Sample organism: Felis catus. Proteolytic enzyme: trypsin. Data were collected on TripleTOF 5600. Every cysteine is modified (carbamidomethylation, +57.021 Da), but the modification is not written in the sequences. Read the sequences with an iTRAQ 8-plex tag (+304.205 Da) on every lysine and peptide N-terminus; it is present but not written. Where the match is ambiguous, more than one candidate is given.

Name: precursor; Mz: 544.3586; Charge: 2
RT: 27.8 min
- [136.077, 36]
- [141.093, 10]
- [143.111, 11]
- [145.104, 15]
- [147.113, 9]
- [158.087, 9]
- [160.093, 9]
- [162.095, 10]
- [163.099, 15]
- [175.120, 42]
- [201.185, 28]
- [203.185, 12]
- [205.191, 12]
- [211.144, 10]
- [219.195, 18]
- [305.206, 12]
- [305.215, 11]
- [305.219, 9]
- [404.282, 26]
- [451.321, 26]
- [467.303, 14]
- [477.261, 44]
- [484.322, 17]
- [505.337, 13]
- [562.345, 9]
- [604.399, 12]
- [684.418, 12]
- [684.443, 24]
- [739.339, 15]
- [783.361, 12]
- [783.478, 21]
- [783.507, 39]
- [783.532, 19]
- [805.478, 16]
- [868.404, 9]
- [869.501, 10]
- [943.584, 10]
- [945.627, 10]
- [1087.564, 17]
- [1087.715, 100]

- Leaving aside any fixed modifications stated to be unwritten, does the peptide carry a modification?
  No, nothing to report.

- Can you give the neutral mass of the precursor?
  M = (m/z − 1.00728) × 2 = 1086.703 Da.

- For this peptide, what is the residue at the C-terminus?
  R, arginine.

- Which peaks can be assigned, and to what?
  {"y1": 175.12, "y4": 484.32, "y6": 684.44, "b1": 404.28, "b3": 604.40, "y4-17": 467.30, "p": 1087.72, "intact tag": 305.22}

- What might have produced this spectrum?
  VTVPLVR
Est. probability: 95%